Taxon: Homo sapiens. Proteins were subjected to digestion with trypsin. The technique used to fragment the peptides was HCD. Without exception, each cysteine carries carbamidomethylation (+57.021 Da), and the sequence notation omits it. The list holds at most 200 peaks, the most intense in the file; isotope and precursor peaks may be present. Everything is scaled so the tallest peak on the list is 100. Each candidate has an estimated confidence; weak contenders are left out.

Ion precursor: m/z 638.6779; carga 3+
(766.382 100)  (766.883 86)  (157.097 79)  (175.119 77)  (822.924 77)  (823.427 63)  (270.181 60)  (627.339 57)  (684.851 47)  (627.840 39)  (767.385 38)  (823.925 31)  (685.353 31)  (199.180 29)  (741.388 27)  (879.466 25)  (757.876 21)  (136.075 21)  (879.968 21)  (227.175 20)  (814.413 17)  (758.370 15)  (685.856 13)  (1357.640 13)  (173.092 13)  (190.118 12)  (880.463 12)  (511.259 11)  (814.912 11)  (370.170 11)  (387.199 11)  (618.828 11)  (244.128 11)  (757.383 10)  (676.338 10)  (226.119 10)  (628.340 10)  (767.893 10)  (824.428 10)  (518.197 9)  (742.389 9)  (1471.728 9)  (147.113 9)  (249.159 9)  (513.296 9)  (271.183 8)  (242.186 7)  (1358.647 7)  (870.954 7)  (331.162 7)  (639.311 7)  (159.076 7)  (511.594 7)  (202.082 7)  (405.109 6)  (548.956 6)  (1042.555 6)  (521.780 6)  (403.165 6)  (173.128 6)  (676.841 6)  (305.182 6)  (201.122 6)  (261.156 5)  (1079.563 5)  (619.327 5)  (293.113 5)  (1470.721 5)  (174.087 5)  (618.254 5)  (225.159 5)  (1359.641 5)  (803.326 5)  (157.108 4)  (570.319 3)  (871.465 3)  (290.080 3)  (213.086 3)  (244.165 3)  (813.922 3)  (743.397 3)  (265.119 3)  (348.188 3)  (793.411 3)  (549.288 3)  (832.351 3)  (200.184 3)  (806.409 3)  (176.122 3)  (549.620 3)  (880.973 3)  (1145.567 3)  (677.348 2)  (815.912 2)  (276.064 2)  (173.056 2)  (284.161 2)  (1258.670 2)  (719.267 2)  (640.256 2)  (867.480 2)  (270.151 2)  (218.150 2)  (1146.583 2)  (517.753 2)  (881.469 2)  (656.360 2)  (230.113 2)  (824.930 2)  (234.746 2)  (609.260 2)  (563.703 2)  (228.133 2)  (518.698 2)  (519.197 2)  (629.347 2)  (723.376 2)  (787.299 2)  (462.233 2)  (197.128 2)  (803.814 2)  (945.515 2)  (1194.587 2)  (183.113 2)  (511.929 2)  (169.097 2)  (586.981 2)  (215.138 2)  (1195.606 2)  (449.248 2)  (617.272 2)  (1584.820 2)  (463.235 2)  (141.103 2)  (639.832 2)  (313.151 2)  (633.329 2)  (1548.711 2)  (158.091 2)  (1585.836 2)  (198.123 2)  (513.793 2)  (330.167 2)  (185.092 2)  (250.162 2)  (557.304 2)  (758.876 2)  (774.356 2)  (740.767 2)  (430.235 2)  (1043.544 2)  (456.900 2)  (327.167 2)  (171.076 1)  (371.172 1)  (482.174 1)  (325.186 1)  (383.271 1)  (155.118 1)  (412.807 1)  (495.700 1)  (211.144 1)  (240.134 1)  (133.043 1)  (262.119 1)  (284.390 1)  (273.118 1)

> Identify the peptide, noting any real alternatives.
[+43.0058]-LLIYDNNKRPSGIPDR, 0.99

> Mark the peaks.
imm Y (136.075), b1 (157.097), y1-H2O (157.108), y1-NH3 (158.091), y1 (175.119), y1+i (176.122), internal PS (185.092), internal LI-CO (199.180), internal LI-CO+i (200.184), internal IP (211.144), internal PD (213.086), internal LI (227.175), a2 (242.186), y5-H2O²⁺ (270.151), b2 (270.181), b2+i (271.183), y2-NH3 (273.118), y3-NH3 (370.170), y3-NH3+i (371.172), y3 (387.199), y8²⁺ (449.248), y13³⁺ (511.259), y13³⁺+i (511.594), y13³⁺+2i (511.929), y9²⁺ (513.296), y9²⁺+i (513.793), y14³⁺ (548.956), y14³⁺+i (549.288), y14³⁺+2i (549.620), y5 (557.304), y10²⁺ (570.319), y11-NH3²⁺ (618.828), y11-NH3²⁺+i (619.327), y11²⁺ (627.339), y11²⁺+i (627.840), y11²⁺+2i (628.340), y12-NH3²⁺ (676.338), y12-NH3²⁺+i (676.841), y12-NH3²⁺+2i (677.348), y12²⁺ (684.851), y12²⁺+i (685.353), y12²⁺+2i (685.856), y7-H2O (723.376), y7 (741.388), y7+i (742.389), y7+2i (743.397), b6-H2O (757.383), y13-NH3²⁺ (757.876), y13²⁺ (766.382), y13²⁺+i (766.883), y13²⁺+2i (767.385), y13²⁺+3i (767.893), y14-H2O²⁺ (813.922), y14-NH3²⁺ (814.413), y14-NH3²⁺+i (814.912), y14²⁺ (822.924), y14²⁺+i (823.427), y14²⁺+2i (823.925), y14²⁺+3i (824.428), y15-NH3²⁺ (870.954), y15²⁺ (879.466), y15²⁺+i (879.968), y15²⁺+2i (880.463), y15²⁺+3i (880.973)